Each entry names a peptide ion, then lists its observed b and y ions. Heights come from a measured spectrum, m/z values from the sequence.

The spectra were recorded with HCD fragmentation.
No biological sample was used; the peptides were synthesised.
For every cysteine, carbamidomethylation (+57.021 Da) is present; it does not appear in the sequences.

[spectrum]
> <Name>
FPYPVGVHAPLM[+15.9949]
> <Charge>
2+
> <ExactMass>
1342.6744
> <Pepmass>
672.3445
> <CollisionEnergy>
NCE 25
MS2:
mass=1196.613, height=25 y11
mass=1178.636, height=99 b11
mass=1099.560, height=320 y10
mass=968.499, height=455 b9
mass=936.497, height=999 y9
mass=897.462, height=125 b8
mass=839.444, height=71 y8
mass=760.403, height=50 b7
mass=740.376, height=123 y7
mass=683.354, height=15 y6
mass=661.334, height=10 b6
mass=604.313, height=52 b5
mass=598.810, height=347 y11^2+
mass=589.821, height=227 b11^2+
mass=584.286, height=75 y5
mass=550.284, height=446 y10^2+
mass=533.279, height=58 b10^2+
mass=505.245, height=20 b4
mass=484.753, height=47 b9^2+
mass=468.752, height=209 y9^2+
mass=449.235, height=11 b8^2+
mass=447.227, height=163 y4
mass=408.192, height=422 b3
mass=376.190, height=494 y3
mass=279.137, height=80 y2
mass=245.128, height=358 b2
mass=166.053, height=236 y1

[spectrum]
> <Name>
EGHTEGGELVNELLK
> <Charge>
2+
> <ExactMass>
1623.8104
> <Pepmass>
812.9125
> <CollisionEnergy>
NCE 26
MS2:
mass=1478.712, height=86 b14
mass=1365.628, height=110 b13
mass=1301.695, height=460 y12
mass=1252.544, height=116 b12
mass=1200.647, height=399 y11
mass=1123.501, height=50 b11
mass=1071.604, height=601 y10
mass=1014.583, height=140 y9
mass=1009.458, height=181 b10
mass=957.562, height=54 y8
mass=910.390, height=124 b9
mass=828.519, height=167 y7
mass=797.306, height=125 b8
mass=748.391, height=183 y14^2+
mass=719.880, height=999 y13^2+
mass=715.435, height=134 y6
mass=683.318, height=89 b13^2+
mass=668.263, height=55 b7
mass=651.351, height=8 y12^2+
mass=626.776, height=302 b12^2+
mass=616.366, height=253 y5
mass=611.242, height=111 b6
mass=562.254, height=74 b11^2+
mass=554.221, height=350 b5
mass=505.233, height=25 b10^2+
mass=502.324, height=75 y4
mass=455.699, height=14 b9^2+
mass=425.178, height=362 b4
mass=373.281, height=148 y3
mass=324.130, height=615 b3
mass=260.197, height=273 y2
mass=147.113, height=198 y1

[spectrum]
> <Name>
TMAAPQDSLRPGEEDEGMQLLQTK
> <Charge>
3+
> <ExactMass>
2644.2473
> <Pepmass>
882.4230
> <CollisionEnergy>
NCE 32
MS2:
mass=1207.087, height=366 y22^2+
mass=1171.568, height=150 y21^2+
mass=1136.050, height=923 y20^2+
mass=1087.523, height=168 y19^2+
mass=1023.494, height=200 y18^2+
mass=965.981, height=200 y17^2+
mass=865.923, height=220 y15^2+
mass=602.387, height=166 y5
mass=489.303, height=279 y4
mass=304.133, height=987 b3
mass=248.160, height=281 y2
mass=233.095, height=999 b2

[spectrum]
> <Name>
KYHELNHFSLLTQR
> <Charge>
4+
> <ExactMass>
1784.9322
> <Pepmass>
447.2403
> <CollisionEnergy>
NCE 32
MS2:
mass=922.453, height=34 b7
mass=864.494, height=28 y7
mass=785.394, height=36 b6
mass=717.425, height=160 y6
mass=691.864, height=3 b11^2+
mass=679.365, height=4 y11^2+
mass=671.351, height=23 b5
mass=635.322, height=63 b10^2+
mass=630.393, height=136 y5
mass=578.780, height=271 b9^2+
mass=558.267, height=21 b4
mass=535.264, height=107 b8^2+
mass=517.309, height=382 y4
mass=501.280, height=12 y8^2+
mass=461.730, height=217 b7^2+
mass=429.224, height=35 b3
mass=404.225, height=999 y3
mass=393.201, height=4 b6^2+
mass=386.189, height=26 b9^3+
mass=357.179, height=13 b8^3+
mass=308.156, height=6 b7^3+
mass=303.178, height=236 y2
mass=292.166, height=26 b2
mass=279.637, height=3 b4^2+
mass=259.158, height=12 y4^2+
mass=215.116, height=5 b3^2+
mass=202.616, height=27 y3^2+
mass=175.119, height=167 y1

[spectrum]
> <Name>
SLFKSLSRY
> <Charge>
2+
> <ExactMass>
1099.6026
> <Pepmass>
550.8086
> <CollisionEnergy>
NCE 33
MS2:
mass=900.494, height=477 y7
mass=753.425, height=490 y6
mass=625.330, height=999 y5
mass=563.319, height=25 b5
mass=538.298, height=140 y4
mass=507.293, height=54 y8^2+
mass=476.287, height=13 b4
mass=460.272, height=45 b8^2+
mass=450.751, height=296 y7^2+
mass=425.214, height=81 y3
mass=377.216, height=147 y6^2+
mass=348.192, height=42 b3
mass=338.182, height=14 y2
mass=201.123, height=280 b2
mass=182.081, height=169 y1

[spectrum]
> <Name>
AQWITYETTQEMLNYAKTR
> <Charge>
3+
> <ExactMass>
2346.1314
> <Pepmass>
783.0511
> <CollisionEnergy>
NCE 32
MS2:
mass=1354.678, height=200 y11
mass=1253.631, height=163 y10
mass=1125.572, height=277 y9
mass=1074.525, height=280 y17^2+
mass=996.530, height=287 y8
mass=981.485, height=319 y16^2+
mass=924.943, height=721 y15^2+
mass=874.420, height=305 y14^2+
mass=865.489, height=259 y7
mass=792.888, height=251 y13^2+
mass=752.405, height=261 y6
mass=728.367, height=232 y12^2+
mass=677.843, height=100 y11^2+
mass=638.362, height=137 y5
mass=627.319, height=33 y10^2+
mass=499.266, height=32 b4
mass=475.299, height=170 y4
mass=404.262, height=109 y3
mass=386.182, height=389 b3
mass=276.167, height=145 y2
mass=200.103, height=999 b2
mass=175.119, height=142 y1

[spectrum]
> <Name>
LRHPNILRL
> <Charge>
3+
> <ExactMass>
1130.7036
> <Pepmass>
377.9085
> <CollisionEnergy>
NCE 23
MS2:
mass=725.467, height=60 y6
mass=628.414, height=255 y5
mass=618.347, height=28 b5
mass=514.371, height=228 y4
mass=509.817, height=64 y8^2+
mass=500.812, height=19 b8^2+
mass=431.767, height=19 y7^2+
mass=422.761, height=9 b7^2+
mass=407.251, height=674 b3
mass=401.287, height=190 y3
mass=366.219, height=51 b6^2+
mass=363.237, height=999 y6^2+
mass=309.677, height=157 b5^2+
mass=288.203, height=37 y2
mass=270.192, height=161 b2
mass=252.656, height=3 b4^2+
mass=204.129, height=52 b3^2+
mass=132.102, height=22 y1